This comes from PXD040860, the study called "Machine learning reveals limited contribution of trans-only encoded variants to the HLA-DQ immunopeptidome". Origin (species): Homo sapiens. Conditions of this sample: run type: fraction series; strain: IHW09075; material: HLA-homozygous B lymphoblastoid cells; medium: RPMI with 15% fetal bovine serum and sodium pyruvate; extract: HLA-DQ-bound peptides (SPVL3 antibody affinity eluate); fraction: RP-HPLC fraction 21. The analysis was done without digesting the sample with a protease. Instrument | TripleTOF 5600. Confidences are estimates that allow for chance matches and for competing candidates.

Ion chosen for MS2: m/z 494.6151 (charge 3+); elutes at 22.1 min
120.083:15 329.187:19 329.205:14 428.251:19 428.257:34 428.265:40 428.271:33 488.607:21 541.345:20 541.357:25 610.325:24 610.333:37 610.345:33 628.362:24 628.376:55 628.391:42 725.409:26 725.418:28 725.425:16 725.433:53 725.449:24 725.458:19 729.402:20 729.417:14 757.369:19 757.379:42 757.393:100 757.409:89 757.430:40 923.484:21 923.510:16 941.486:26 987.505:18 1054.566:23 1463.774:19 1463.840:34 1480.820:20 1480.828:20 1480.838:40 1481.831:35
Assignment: DAPRAVFPSIVGRP (very likely, 90%)
Modifications: none
Calculated monoisotopic mass: 1480.8150 Da
Mass error: +5.7 ppm
Explained intensity: 41%
Backbone bonds with an ion: 6 of 13
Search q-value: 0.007
Labelled peaks:
120.083 15 immonium F
329.187 19 y3
329.205 14 n/a
428.251 19 y8-NH3++
428.257 34 n/a
428.265 40 y4
428.271 33 n/a
488.607 21 parent-H2O+++
541.345 20 y5
541.357 25 n/a
610.325 24 n/a
610.333 37 b6
610.345 33 n/a
628.362 24 n/a
628.376 55 y6
628.391 42 n/a
725.409 26 n/a
725.418 28 n/a
725.425 16 n/a
725.433 53 y7
725.449 24 n/a
725.458 19 n/a
729.402 20 a7
729.417 14 n/a
757.369 19 n/a
757.379 42 n/a
757.393 100 b7
757.409 89 n/a
757.430 40 n/a
923.484 21 b9-H2O
923.510 16 n/a
941.486 26 b9
987.505 18 n/a
1054.566 23 b10
1463.774 19 n/a
1463.840 34 n/a
1480.820 20 n/a
1480.828 20 n/a
1480.838 40 n/a
1481.831 35 parent